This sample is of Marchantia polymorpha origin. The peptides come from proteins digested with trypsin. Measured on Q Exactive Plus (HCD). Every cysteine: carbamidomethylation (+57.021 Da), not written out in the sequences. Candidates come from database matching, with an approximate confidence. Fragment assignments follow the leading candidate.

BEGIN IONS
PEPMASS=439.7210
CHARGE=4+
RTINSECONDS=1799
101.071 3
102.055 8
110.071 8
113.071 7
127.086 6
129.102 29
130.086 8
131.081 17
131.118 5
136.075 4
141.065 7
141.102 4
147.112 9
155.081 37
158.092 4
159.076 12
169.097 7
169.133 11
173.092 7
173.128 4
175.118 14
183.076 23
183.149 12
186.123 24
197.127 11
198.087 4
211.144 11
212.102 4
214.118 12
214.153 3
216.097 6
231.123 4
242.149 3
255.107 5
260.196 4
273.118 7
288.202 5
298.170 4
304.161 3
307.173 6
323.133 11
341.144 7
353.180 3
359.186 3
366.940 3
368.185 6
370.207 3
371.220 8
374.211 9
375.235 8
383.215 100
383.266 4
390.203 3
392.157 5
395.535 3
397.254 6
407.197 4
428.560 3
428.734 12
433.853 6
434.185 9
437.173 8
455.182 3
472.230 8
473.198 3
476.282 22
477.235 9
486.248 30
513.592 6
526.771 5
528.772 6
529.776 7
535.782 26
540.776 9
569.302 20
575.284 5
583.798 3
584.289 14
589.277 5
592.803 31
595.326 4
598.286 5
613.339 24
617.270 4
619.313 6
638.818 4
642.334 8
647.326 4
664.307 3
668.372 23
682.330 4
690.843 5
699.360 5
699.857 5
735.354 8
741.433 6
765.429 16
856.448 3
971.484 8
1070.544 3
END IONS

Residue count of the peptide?
The peptide is 16 residues long.

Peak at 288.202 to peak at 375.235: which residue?
The match is serine (S): gap 87.033, residue mass 87.032.

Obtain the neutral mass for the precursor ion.
Evaluating 4 × (m/z − 1.00728) gives 1754.855 Da.

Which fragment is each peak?
* 175.118 = y1
* 288.202 = y2
* 375.235 = y3
* 476.282 = y4
* 613.339 = y5
* 307.173 = y5^2+
* 741.433 = y6
* 371.220 = y6^2+
* 856.448 = y7
* 428.734 = y7^2+
* 971.484 = y8
* 486.248 = y8^2+
* 1070.544 = y9
* 535.782 = y9^2+
* 592.803 = y10^2+
* 395.535 = y10^3+
* 642.334 = y11^2+
* 428.560 = y11^3+
* 699.360 = y12^2+
* 473.198 = b5
* 158.092 = y1-NH3
* 595.326 = y5-H2O
* 298.170 = y5-H2O^2+
* 477.235 = y8-H2O^2+
* 526.771 = y9-H2O^2+
* 583.798 = y10-H2O^2+
* 584.289 = y10-NH3^2+
* 690.843 = y12-NH3^2+
* 183.076 = b2-H2O
* 341.144 = b4-H2O
* 455.182 = b5-H2O
* 102.055 = a1
* 173.092 = a2
* 255.107 = GTN-H2O internal
* 273.118 = GTN internal
* 110.071 = imm. H
* 699.857 = y12^2+ 13C

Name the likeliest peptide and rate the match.
EAGTNVNVDDKHTSLR, probability 99%